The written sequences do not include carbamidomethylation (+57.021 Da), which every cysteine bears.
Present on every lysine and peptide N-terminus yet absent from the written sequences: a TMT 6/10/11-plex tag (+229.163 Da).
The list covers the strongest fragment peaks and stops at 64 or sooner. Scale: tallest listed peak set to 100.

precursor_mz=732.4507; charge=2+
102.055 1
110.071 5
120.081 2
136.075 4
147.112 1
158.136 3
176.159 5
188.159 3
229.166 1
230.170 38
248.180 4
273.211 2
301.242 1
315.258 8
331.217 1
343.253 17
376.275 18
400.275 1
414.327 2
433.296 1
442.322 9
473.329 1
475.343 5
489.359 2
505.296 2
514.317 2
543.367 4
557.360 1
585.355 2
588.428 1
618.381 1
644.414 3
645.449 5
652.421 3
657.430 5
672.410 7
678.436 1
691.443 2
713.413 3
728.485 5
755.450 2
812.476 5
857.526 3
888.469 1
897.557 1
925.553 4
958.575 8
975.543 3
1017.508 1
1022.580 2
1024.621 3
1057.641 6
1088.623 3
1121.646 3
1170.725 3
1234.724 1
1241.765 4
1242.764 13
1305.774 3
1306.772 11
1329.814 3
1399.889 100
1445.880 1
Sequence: LVTEM[+15.9949]GLVK [0.99]
PTMs: oxidation on M5 | Monoisotopic mass: 1462.8835 Da | Explained intensity: 44% | Backbone bonds with an ion: 8 of 8 | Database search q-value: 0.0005 | Protein: GP-PDE domain-containing protein (NEMVEDRAFT_v1g239570, A7RNE3) | Location: 181-189 | Species: Nematostella vectensis | Order not shown by the fragments: none
Identified fragments: 230.170 = tag ion | 376.275 = y1 | 343.253 = b1 | 442.322 = b2 | 315.258 = a1 | 958.575 = y7-CH4SO | 672.410 = b4 | 1057.641 = y8-CH4SO | 645.449 = y4 | 812.476 = b6-CH4SO | 728.485 = y5-CH4SO | 475.343 = y2 | 925.553 = b7-CH4SO | 543.367 = b3 | 644.414 = a4 | 1024.621 = b8-CH4SO | 857.526 = y6-CH4SO | 1088.623 = b8 | 1121.646 = y8 | 414.327 = a2 | 1022.580 = y7 | 755.450 = b5-CH4SO | 588.428 = y3 | 102.055 = immonium E

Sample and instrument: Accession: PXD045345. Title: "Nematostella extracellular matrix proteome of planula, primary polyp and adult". Organism: Nematostella vectensis. The sample: material: decellularized mesoglea (extracellular matrix). Digestion of the proteins employed trypsin. These spectra were measured on Q Exactive.